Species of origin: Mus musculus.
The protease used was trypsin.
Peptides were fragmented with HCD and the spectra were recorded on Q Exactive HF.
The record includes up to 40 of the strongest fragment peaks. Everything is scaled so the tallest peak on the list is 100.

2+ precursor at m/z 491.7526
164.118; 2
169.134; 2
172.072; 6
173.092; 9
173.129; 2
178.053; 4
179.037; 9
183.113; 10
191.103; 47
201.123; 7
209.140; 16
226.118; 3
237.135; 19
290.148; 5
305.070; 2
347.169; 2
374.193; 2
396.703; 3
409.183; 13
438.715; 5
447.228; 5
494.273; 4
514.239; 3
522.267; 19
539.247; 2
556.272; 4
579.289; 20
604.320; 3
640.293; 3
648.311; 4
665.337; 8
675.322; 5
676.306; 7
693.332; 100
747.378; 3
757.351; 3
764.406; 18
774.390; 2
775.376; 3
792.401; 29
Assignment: HVGDLGNVTA
Estimated probability: 99%
PTMs: none
Chemical formula: C41H67N13O15
Calculated monoisotopic mass: 981.4880 Da
Intensity explained: 88%
Bonds covered: 7 of 9
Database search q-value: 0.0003
Species: Mus musculus
Measured neutral mass: 981.491 Da
Termini: one end was not made by the enzyme
Order not shown by the fragments: H1-V2, G3-D4
Fragment assignments: int. GN = 172.072, y2-H2O = 173.092, int. VT-CO = 173.129, int. VT-H2O = 183.113, y2 = 191.103, int. VT = 201.123, a2 = 209.140, b2 = 237.135, b6²⁺ = 290.148, b7²⁺ = 347.169, b8²⁺ = 396.703, b4 = 409.183, b9-NH3²⁺ = 438.715, b9²⁺ = 447.228, a5 = 494.273, b5 = 522.267, b6 = 579.289, a7 = 665.337, b7-H2O = 675.322, b7-NH3 = 676.306, b7 = 693.332, a8 = 764.406, b8-H2O = 774.390, b8-NH3 = 775.376, b8 = 792.401